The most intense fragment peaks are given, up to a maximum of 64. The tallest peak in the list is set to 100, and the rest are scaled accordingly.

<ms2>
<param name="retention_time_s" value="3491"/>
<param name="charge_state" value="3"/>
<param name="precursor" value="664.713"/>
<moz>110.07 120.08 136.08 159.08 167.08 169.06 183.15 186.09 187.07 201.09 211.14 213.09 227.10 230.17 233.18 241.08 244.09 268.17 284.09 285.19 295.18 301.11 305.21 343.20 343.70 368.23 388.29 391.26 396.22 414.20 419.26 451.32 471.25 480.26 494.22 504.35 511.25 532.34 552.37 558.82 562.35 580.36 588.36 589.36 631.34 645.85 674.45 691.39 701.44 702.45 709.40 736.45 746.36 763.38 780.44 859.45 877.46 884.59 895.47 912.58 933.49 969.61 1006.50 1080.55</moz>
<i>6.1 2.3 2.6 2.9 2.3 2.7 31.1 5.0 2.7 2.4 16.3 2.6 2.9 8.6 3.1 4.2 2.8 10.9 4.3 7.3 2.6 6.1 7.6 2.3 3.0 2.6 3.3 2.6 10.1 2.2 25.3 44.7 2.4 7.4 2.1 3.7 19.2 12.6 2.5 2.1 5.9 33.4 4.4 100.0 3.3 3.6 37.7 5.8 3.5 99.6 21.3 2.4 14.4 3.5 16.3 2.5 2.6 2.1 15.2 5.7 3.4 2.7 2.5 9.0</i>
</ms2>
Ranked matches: {"(+304.21)-NLGIPLGQDAEEK(+304.21)": "almost certain, 99%"}
Matched intensity: 83%; Bond coverage: 11 of 12; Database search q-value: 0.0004; Source protein: Mitochondrial adenyl nucleotide antiporter SLC25A24 (SLC25A24, Q6NUK1); Position in protein: 50-62; Species: Homo sapiens; Measured neutral mass: 1991.117 Da
Identified fragments:
589.36  b_3
702.45  b_4
451.32  y_1
674.45  a_4
580.36  y_2
183.15  IP-CO internal
419.26  b_1
709.40  y_3
511.25  PLGQD internal
211.14  IP internal
780.44  y_4
895.47  y_5
532.34  b_2
268.17  GIP internal
396.22  PLGQ internal
1080.55  y_7
305.21  cleaved tag
301.11  GQD internal
562.35  y_2-H2O
691.39  y_3-H2O
912.58  b_6
186.09  GQ internal
504.35  a_2
645.85  y_9++
159.08  DA-CO internal
244.09  QD internal
187.07  DA internal
969.61  b_7
877.46  y_5-H2O
391.26  a_1
1006.50  y_6-NH3
201.09  AE internal
414.20  LGQD internal
884.59  a_6

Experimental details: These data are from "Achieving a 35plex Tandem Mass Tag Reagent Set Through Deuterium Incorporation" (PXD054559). Source species: Homo sapiens. Cleaved with trypsin. MS/MS fragmentation: HCD.